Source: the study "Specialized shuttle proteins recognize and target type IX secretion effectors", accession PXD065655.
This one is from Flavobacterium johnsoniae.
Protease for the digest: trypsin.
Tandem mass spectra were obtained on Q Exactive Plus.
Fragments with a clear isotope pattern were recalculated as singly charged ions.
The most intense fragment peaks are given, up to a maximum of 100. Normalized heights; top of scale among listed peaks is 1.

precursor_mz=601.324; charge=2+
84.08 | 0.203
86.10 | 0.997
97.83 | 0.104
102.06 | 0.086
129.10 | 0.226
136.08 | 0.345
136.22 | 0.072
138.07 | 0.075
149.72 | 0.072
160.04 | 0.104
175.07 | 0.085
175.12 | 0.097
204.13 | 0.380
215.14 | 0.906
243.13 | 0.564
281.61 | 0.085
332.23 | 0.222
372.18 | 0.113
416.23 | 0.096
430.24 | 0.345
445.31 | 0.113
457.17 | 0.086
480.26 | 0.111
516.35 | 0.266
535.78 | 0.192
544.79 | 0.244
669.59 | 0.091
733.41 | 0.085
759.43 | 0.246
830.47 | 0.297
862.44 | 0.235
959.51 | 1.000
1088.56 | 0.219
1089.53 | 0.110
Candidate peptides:
#1 IEEANEALK[Carbamidomethyl]K, 55%
#2 IEEANEALKK[Carbamidomethyl], 20%
These differ only in where the modification sits.
Precursor neutral mass: 1200.633 Da
Assignments (top candidate): y8 = 959.51, immonium L/I = 86.10, a2 = 215.14, b2 = 243.13, y7 = 830.47, y4 = 516.35, y6 = 759.43, y9^2 = 544.79, y1-H2O = 129.10, y2 = 332.23, y9 = 1088.56, immonium K-NH3 = 84.08, y9-H2O^2 = 535.78, b3 = 372.18, y3 = 445.31, y8^2 = 480.26, immonium E = 102.06